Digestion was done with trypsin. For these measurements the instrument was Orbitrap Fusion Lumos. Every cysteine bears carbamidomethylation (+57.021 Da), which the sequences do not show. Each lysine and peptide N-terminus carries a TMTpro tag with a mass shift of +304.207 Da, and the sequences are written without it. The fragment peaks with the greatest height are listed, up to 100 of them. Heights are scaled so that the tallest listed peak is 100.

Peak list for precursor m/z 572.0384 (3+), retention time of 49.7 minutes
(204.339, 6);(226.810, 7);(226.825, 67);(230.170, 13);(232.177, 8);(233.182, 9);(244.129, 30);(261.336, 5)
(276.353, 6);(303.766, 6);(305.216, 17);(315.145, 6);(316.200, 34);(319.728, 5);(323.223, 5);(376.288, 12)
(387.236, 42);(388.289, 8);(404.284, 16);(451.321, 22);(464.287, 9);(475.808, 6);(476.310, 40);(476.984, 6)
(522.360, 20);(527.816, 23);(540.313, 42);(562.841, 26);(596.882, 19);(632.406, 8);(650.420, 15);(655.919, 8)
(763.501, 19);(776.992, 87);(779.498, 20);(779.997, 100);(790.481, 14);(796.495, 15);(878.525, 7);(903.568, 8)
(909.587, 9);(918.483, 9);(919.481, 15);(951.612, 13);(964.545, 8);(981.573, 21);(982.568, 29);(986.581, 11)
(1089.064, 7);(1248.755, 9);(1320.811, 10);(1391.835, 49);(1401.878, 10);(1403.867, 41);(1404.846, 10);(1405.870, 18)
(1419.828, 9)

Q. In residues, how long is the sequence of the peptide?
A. 7 amino acid residues.

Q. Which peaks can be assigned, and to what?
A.
ion	m/z
y1 +K	451.32
y2 +A	522.36
y3 +Q	650.42
y4 +I	763.50
y5 +D	878.53
y6++ +K	655.92
b1 +V	404.28
b3 +KD	951.61
b3++	476.31
b5++ +IQ	596.88
b6++ +A	632.41
a1	376.29
cleaved tag	305.22

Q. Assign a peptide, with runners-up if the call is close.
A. VKDIQAK 99%

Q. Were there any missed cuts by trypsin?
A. 1 missed, following K2.

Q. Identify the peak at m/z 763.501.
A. m/z 763.501 is due to y4, that is, the last 4 residues (IQAK), charge 1+.